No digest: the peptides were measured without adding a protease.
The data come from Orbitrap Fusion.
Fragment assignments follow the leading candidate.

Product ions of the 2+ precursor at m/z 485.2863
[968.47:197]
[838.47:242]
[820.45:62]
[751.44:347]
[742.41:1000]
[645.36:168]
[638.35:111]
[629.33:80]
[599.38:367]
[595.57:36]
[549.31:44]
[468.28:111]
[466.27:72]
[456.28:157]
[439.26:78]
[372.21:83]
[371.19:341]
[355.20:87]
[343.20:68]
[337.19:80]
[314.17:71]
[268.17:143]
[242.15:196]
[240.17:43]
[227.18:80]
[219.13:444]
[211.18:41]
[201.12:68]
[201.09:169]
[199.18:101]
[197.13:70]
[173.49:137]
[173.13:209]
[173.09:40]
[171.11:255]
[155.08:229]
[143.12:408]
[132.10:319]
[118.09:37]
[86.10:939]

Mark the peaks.
132.10 → y1 +I
219.13 → y2 +S
599.38 → y6
171.11 → b2 +GL
242.15 → b3 +A
371.19 → b4 +E
638.35 → b7 +IPG
751.44 → b8 +L
838.47 → b9 +S
201.12 → y2-H2O
468.28 → y5-H2O
466.27 → b5-H2O
820.45 → b9-H2O
143.12 → a2
343.20 → a4
155.08 → internal PG
173.09 → internal AE-CO
201.09 → internal AE
268.17 → internal IPG
314.17 → internal LAE
355.20 → internal PGLS
86.10 → Imm-L/I

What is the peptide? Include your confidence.
GLAEIPGLSI
Reliability: 99%